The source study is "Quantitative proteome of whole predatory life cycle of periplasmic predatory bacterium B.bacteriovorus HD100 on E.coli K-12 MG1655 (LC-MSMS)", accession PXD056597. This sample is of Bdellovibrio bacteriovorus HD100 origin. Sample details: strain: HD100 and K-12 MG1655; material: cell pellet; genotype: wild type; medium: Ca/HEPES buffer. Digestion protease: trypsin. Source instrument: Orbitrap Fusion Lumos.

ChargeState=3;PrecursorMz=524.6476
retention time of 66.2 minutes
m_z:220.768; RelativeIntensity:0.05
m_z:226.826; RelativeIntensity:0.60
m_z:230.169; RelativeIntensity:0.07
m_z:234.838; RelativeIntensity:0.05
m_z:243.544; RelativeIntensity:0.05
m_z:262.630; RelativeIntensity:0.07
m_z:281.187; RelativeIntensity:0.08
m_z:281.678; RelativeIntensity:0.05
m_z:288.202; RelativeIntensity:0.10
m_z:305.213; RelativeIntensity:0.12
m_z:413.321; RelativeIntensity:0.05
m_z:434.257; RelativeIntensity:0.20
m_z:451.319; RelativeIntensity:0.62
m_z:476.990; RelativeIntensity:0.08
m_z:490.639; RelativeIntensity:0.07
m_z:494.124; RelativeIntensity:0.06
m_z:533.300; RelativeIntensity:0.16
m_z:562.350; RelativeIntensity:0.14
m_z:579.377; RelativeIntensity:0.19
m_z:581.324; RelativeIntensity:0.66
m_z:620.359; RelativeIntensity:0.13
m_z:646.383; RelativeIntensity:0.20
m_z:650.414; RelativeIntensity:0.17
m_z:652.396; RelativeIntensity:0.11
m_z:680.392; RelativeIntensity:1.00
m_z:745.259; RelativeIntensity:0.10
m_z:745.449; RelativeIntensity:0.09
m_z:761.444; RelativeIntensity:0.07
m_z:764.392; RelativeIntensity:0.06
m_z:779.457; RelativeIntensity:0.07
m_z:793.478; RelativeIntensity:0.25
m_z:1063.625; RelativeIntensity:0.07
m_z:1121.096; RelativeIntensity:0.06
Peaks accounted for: y1 451.32, y2 579.38, y3 650.41, y4 779.46, b1 434.26, b2 581.32, b3 680.39, b4 793.48, y2-NH3 562.35, y2-NH3++ 281.68, y4-H2O 761.44, a3 652.40, cleaved tag 305.21
Best match: (tmtpro)-EFVIEAQK(tmtpro), probability 99%
Modified residues: a TMTpro tag on the N-terminus and a TMTpro tag on K8
Molecular formula: C60[13C]14H120N12[15N]4O20
Theoretical neutral mass: 1570.9216 Da
Mass error: -0.4 ppm
Bonds covered: 7 of 7
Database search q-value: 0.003
From protein: DUF2249 domain-containing protein (Bd2605, Q6MK11)
Species: Bdellovibrio bacteriovorus
Observed mass: 1570.921 Da